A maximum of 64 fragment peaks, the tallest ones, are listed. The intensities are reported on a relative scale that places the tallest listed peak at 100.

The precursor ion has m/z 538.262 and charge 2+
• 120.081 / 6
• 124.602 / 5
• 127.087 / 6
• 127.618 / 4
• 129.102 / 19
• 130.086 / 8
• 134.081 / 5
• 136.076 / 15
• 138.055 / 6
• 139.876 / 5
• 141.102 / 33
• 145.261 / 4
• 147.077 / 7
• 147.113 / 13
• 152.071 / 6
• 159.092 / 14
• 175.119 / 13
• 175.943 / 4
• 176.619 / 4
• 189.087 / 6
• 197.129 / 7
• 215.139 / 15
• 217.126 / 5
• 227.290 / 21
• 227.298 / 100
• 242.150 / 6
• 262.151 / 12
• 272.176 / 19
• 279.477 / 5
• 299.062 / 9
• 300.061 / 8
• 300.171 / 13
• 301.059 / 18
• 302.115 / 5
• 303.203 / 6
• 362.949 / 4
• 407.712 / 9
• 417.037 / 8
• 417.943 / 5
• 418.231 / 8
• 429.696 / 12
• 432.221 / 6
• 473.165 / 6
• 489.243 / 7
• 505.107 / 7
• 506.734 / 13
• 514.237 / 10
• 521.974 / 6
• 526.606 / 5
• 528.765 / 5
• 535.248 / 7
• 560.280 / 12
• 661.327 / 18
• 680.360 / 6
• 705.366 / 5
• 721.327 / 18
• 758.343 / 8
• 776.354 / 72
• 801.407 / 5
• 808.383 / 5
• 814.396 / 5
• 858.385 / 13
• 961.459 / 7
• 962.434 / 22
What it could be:
* IWDTAGQER (prob. 0.65)
* LWDTAGQER (prob. 0.35)
Measured neutral mass: 1074.509 Da
Fragment ions (top candidate): y1 175.119, y3 432.221, y4 489.243, y5 560.280, y6 661.327, y7 776.354, y8 962.434, b2 300.171, y7-H2O 758.343, a2 272.176, immonium W 159.092

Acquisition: The sample material stems from Homo sapiens. Proteins were digested with trypsin. The measurements used Orbitrap Exploris 480 as the mass spectrometer and HCD for fragmentation.